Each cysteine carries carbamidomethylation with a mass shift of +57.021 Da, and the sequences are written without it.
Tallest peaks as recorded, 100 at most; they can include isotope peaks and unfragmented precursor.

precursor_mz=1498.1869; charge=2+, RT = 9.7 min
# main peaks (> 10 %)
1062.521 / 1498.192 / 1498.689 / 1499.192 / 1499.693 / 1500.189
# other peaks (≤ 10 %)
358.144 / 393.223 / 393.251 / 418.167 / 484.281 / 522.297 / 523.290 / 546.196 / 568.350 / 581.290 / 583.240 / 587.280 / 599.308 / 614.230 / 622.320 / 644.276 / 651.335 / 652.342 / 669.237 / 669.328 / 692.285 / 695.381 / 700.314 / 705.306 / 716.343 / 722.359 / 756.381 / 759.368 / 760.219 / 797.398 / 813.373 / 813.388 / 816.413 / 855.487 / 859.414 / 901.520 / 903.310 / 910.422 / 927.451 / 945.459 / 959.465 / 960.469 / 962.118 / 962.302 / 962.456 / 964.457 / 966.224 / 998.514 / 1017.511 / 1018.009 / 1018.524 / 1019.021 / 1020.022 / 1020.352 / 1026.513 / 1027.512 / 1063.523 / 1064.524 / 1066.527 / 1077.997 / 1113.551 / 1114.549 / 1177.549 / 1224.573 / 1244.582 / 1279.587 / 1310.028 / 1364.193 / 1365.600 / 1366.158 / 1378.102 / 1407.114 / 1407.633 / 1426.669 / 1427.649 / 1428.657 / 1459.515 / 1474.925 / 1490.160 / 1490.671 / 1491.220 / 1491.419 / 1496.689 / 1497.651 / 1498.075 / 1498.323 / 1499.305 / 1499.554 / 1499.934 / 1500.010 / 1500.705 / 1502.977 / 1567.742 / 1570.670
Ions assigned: y3 = 393.25, y4 = 522.30, y5 = 651.34, y9 = 1062.52, y10 = 1177.55, y14 = 1567.74, b5 = 484.28, b6 = 599.31, b9 = 927.45, b10 = 1026.51, b11 = 1113.55, b14 = 1428.66, y12-H2O = 1407.63, b6-H2O = 581.29, b9-NH3 = 910.42, b12-H2O = 1224.57, precursor++ = 1498.19, y5 isotope = 652.34, b10 isotope = 1027.51, y9 isotope = 1063.52, y9 2nd isotope = 1064.52, b11 isotope = 1114.55, precursor++ isotope = 1498.69, precursor++ 2nd isotope = 1499.19, precursor++ 3rd isotope = 1499.69
Best match: LAGIEDDVNVSEADAAFTDPDQAEEFVK [90%]
Chemical formula: C129H195N31O51 | Precursor error: -0.9 ppm | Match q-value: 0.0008 | Organism: Acetivibrio thermocellus | Order not fixed by the main ion series: L1-E5, D7-N9, E12-D14, A15-T18, P20-A23, F26-K28

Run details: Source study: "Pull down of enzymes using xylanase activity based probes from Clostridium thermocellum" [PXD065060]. Derived from Acetivibrio thermocellus DSM 2360. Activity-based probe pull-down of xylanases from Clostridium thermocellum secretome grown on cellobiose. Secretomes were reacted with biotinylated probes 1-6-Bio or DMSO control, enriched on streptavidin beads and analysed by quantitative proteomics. Recorded for this sample: strain: DSM 2360; material: secretome; medium: MTC medium with cellobiose. The protein sample was treated with trypsin for digestion. The instrument was timsTOF HT.